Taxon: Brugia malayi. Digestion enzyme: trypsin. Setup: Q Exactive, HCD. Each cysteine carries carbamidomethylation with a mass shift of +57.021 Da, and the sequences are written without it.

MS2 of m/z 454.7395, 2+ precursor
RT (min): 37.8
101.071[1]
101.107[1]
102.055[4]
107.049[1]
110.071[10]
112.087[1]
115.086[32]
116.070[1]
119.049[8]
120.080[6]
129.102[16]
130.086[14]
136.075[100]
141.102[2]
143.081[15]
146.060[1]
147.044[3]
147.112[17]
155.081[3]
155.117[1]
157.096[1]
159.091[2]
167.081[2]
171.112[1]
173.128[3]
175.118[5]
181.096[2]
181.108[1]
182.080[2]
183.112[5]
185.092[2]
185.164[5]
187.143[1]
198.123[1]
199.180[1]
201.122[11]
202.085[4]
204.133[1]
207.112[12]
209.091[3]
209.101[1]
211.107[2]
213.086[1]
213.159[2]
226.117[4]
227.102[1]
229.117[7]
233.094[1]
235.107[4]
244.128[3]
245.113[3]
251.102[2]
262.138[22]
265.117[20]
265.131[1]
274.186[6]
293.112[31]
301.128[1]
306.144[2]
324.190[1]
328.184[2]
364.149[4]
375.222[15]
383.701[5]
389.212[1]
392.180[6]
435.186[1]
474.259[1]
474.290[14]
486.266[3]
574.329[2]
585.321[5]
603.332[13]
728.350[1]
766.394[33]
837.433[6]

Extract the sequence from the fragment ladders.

The 2+ precursor ion, m/z 454.7395, has neutral mass 907.464 Da.

y-ion ladder, read starting at the C-terminus, from H2O plus a proton (19.018):
y1 147.112: +128.094 = K
y2 262.138: +115.026 = D
y3 375.222: +113.084 = L/I
y4 474.290: +99.068 = V
y5 603.332: +129.042 = E
y6 766.394: +163.062 = Y
y7 837.433: +71.039 = A
Remainder from the last y ion to MH+: 71.04 = A

With a proton (1.007) as the starting point, the b ladder from the N-terminus reads:
b2 143.081: +142.074 = perhaps A + A
b3 306.144: +163.063 = Y
b4 435.186: +129.042 = E

Spectrum assigned to AAYEVLDK (calc. 907.465 Da). Telling L from I takes more than these masses.

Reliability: near certain, 99%
Matched peaks:
147.112 → y1
262.138 → y2
375.222 → y3
474.290 → y4
603.332 → y5
766.394 → y6
383.701 → y6++
837.433 → y7
143.081 → b2
306.144 → b3
435.186 → b4
129.102 → y1-H2O
130.086 → y1-NH3
244.128 → y2-H2O
245.113 → y2-NH3
585.321 → y5-H2O
115.086 → a2
185.164 → int(VL-CO)
201.122 → int(EV-CO)
207.112 → int(AY-CO)
211.107 → int(EV-H2O)
213.159 → int(VL)
229.117 → int(EV)
235.107 → int(AY)
265.117 → int(YE-CO)
293.112 → int(YE)
328.184 → int(VLD)
364.149 → int(AYE)
392.180 → int(YEV)
101.107 → imm. K
102.055 → imm. E
136.075 → imm. Y